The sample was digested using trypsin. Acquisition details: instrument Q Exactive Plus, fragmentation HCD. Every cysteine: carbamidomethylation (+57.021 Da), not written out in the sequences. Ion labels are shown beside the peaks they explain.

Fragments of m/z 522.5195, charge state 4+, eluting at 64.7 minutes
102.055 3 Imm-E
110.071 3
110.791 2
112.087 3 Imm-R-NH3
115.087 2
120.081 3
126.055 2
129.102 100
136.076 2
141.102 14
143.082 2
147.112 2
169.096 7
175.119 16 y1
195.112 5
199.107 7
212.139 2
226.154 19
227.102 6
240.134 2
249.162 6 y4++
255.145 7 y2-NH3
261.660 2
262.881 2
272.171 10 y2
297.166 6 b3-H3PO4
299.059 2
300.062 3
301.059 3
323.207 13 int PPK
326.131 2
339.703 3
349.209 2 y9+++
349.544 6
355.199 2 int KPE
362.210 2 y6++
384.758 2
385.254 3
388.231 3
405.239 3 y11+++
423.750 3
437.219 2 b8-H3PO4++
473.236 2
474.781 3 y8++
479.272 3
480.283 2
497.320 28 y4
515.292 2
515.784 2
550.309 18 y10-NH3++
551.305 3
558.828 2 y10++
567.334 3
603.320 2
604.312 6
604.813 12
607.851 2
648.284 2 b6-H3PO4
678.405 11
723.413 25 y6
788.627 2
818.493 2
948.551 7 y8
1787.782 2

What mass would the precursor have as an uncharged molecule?
2086.049 Da, found by subtracting 1.00728 from the m/z and multiplying the difference by 4.

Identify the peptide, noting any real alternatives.
* S[Phospho]ARLS[Phospho]AKPAPPKPEPKPR [0.99]

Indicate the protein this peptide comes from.
High mobility group nucleosome-binding domain-containing protein 3 (HMGN3, Q15651), residues 27 to 44.

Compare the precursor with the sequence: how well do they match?
Calc. m/z 522.5195, error 0.0 ppm.

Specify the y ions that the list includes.
y1, y2, y4, y6, y8, y9, y10 and y11.